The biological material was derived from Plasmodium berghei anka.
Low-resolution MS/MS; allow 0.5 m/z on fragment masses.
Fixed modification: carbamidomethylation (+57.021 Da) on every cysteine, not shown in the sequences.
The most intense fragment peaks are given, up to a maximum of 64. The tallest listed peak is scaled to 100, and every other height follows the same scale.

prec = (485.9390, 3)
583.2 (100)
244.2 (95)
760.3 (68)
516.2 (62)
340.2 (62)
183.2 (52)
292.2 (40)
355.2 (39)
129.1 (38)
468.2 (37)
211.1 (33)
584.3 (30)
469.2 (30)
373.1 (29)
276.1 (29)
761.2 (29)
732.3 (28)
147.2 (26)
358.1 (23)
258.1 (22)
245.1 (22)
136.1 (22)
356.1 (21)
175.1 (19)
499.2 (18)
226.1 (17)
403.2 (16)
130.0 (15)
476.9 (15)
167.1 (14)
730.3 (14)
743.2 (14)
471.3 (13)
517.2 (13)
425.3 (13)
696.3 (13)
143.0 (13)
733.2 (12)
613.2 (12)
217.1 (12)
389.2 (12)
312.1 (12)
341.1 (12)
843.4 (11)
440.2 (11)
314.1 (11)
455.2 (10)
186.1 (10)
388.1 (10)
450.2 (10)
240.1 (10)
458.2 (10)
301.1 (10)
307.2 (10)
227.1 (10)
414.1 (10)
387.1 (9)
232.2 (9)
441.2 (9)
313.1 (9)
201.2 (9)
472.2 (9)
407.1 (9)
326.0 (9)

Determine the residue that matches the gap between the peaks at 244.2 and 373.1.
Observed 128.9, residue mass 129.0, matched to glutamate (E).

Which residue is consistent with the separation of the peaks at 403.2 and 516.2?
gap=113.0; residue=leucine or isoleucine (L/I); residue mass=113.1

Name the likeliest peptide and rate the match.
* KCNLPFLPIEPK [confident, 99%]

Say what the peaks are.
129.1: y1-H2O
147.2: y1
226.1: y2-H2O
244.2: y2
292.2: y5++
307.2: b5++
373.1: y3
403.2: b3
499.2: b4-NH3
516.2: b4
517.2: b4 13C
583.2: y5
613.2: b5
696.3: y6
760.3: b6
761.2: b6 13C
843.4: y7